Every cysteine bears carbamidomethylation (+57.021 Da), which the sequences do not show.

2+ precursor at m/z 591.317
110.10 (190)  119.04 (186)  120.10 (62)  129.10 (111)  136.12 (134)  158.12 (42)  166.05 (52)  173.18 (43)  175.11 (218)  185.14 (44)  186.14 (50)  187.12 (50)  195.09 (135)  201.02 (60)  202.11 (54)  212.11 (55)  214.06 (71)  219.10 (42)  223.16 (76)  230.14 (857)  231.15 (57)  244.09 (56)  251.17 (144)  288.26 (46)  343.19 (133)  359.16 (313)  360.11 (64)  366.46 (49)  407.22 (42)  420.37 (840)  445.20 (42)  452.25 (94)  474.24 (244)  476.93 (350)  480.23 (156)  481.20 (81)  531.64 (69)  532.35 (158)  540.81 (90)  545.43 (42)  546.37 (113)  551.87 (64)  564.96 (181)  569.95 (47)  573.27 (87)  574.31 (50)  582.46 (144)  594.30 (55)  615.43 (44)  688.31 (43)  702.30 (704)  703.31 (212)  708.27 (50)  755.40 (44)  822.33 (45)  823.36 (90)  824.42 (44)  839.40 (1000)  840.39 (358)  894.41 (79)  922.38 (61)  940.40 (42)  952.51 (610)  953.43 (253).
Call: TQIHLDDALR - unlikely, 35% / TQLHLDDALR - unlikely, 30% / TQLHLDDAIR - unlikely, 30%
Precursor neutral mass: 1180.619 Da
Peak labels under the best match:
| m/z | ion |
|---|---|
| 175.11 | y1+ |
| 288.26 | y2+ |
| 359.16 | y3+ |
| 474.24 | y4+ |
| 702.30 | y6+ |
| 839.40 | y7+ |
| 420.37 | y7++ |
| 952.51 | y8+ |
| 476.93 | y8++ |
| 540.81 | y9++ |
| 230.14 | b2+ |
| 343.19 | b3+ |
| 480.23 | b4+ |
| 708.27 | b6+ |
| 823.36 | b7+ |
| 894.41 | b8+ |
| 158.12 | y1-NH3+ |
| 822.33 | y7-NH3+ |
| 212.11 | b2-H2O+ |
| 452.25 | a4+ |
| 582.46 | p-H2O++ |
| 110.10 | H immonium |
| 360.11 | y3+ isotope |
| 703.31 | y6+ isotope |
| 824.42 | b7+ isotope |
| 840.39 | y7+ isotope |
| 953.43 | y8+ isotope |

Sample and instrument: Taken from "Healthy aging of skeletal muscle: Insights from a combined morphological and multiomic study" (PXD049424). Origin (species): Homo sapiens. Recorded for this sample: material: skeletal muscle biopsy; clinical group: healthy (no neuromuscular disorder); extract: whole tissue protein lysate, tryptic digest. Protease used: trypsin. How were the spectra acquired? On Orbitrap Fusion Lumos, using HCD. The fragment scans are low resolution (about ±0.5 m/z).